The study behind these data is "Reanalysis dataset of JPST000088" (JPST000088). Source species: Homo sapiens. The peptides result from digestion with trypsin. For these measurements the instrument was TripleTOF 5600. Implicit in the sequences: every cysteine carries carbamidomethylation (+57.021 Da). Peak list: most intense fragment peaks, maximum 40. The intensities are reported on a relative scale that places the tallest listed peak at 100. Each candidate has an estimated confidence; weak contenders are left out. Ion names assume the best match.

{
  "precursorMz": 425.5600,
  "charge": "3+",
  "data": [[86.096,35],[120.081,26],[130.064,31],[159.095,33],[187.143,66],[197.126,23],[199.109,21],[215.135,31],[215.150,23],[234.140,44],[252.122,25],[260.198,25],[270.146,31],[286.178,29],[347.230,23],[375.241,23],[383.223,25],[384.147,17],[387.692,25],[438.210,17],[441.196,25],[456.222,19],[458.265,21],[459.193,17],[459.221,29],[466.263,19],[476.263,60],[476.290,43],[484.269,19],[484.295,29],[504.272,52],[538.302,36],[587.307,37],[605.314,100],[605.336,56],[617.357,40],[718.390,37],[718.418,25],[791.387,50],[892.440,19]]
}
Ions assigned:
605.314	y5
187.143	a2
476.263	y4
791.387	y6
234.140	y2
587.307	y10^2
86.096	imm(L/I)
215.135	b2
286.178	b3
387.692	y6-NH3^2
383.223	b4
347.230	y3
197.126	b2-H2O
458.265	y4-H2O
466.263	b5-H2O
484.269	b5
892.440	y7
456.222	internal APTW
438.210	y7-NH3^2
Rank 1: TLAPTWEELSK
Match probability: 0.99
Molecular formula: C58H91N13O19
Monoisotopic mass: 1273.6554 Da
Mass error: +2.2 ppm
Matched intensity: 51%
Backbone bonds with an ion: 9 of 10
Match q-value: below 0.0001
Protein: Thioredoxin domain-containing protein 5 (TXNDC5, Q8NBS9)
Residues: 355-365
Measured neutral mass: 1273.658 Da
Residues whose order the peaks leave open: S10-K11